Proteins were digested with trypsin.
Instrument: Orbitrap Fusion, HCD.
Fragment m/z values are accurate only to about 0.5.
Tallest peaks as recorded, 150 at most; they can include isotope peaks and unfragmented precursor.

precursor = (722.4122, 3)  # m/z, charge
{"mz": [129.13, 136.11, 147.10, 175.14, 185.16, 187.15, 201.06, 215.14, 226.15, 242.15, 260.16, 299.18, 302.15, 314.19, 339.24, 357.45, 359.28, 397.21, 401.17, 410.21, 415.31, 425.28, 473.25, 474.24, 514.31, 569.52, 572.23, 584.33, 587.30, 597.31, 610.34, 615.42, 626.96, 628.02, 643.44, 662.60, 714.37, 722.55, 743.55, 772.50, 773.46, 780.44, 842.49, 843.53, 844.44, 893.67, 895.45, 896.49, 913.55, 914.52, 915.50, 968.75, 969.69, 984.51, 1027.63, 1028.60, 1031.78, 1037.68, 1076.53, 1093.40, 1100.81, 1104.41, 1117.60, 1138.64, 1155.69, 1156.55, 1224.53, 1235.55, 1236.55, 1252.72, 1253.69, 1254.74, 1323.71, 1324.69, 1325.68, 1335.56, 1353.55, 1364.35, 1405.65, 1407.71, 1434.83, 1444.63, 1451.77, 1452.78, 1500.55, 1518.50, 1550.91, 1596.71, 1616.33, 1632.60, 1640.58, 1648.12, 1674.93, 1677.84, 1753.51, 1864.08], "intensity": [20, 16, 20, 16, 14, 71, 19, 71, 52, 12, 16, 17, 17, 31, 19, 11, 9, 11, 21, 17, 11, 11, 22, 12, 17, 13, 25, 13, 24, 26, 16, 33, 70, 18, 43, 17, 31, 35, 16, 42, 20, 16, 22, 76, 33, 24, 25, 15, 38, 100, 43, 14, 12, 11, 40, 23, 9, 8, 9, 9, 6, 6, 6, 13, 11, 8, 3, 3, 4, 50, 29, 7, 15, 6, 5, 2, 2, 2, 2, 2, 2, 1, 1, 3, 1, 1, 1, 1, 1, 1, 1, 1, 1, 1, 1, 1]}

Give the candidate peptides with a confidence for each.
TLVTEAVQAPQLAAEAVNVIK
Reliability: 99%

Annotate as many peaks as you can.
914.52	y9
843.53	y8
215.14	b2
187.15	a2
626.96	y12++
1252.72	y12
643.44	y6
915.50	y9 isotope
772.50	y7
1027.63	y10
913.55	b9
615.42	b6
844.44	y8 isotope
714.37	b7
314.19	b3
1253.69	y12 isotope
597.31	b6-H2O
1028.60	y10 isotope
842.49	b8
473.25	y4
129.13	y1-H2O
773.46	y7 isotope
147.10	y1
662.60	y13++
514.31	y10++
260.16	y2
1323.71	y13
569.52	y11-H2O++ or b11++
1138.64	b11
242.15	y2-H2O
415.31	b4
1155.69	y11
397.21	b4-H2O
359.28	y3
1156.55	y11 isotope
1324.69	y13 isotope
1434.83	y14-NH3
1451.77	y14
1550.91	y15